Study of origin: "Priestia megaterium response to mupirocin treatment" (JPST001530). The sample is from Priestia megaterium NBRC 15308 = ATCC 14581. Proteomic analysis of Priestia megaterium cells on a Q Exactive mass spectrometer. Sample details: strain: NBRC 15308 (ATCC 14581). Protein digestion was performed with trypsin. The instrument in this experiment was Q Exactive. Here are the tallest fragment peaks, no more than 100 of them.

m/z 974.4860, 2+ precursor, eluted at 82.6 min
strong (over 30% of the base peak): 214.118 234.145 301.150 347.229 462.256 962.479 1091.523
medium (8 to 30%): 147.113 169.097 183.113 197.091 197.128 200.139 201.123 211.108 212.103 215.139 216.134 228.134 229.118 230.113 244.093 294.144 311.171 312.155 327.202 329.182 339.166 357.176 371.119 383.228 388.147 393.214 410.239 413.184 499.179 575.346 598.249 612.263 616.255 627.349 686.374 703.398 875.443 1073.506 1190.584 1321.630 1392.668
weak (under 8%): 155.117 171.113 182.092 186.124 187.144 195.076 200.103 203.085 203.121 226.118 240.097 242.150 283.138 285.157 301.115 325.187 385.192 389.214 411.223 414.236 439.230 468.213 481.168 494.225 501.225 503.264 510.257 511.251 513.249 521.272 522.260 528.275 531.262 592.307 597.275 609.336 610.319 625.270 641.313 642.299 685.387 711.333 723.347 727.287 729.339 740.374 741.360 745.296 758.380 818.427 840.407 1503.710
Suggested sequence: VNLTQAMVESGDQIDLSK
Confidence: firm
Backbone bonds with an ion: 14 of 17 | Protein match: Pyrimidine-nucleoside phosphorylase (pdp, A0A0B6ADV4) | Location: 56-73 | Residues the ladder does not order: V1-N2, T4-Q5, Q13-I14
Peak annotations:
  214.118 b2
  962.479 y9
  462.256 y4
  1091.523 y10
  234.145 y2
  301.150 int(TQA)
  347.229 y3
  875.443 y8
  703.398 y6
  311.171 int(NLT-H2O)
  327.202 b3
  1190.584 y11
  1073.506 y10-H2O
  228.134 int(NL)
  686.374 y6-NH3
  230.113 int(TQ)
  1321.630 y12
  147.113 y1
  1392.668 y13
  197.091 b2-NH3
  388.147 int(SGDQ)
  212.103 int(TQ-H2O)
  329.182 int(NLT)
  200.139 int(NL-CO)
  410.239 b4-H2O
  357.176 int(DQI)
  244.093 int(DQ)
  197.128 int(LT-H2O)
  216.134 y2-H2O
  627.349 b6
  183.113 int(LS-H2O)
  229.118 int(VE)
  215.139 int(LT)
  211.108 int(VE-H2O)
  201.123 int(LS)
  203.085 int(AM)
  283.138 int(TQA-H2O)
  411.223 b4-NH3
  1503.710 y14-NH3
  741.360 b7-NH3
  301.115 int(GDQ)
  200.103 int(QA)
  414.236 int(LTQA)
  242.150 int(QI)
  685.387 y6-H2O
  610.319 b6-NH3
  186.124 a2
  758.380 b7
  609.336 b6-H2O
  740.374 b7-H2O
  187.144 int(LT-CO)
  818.427 y7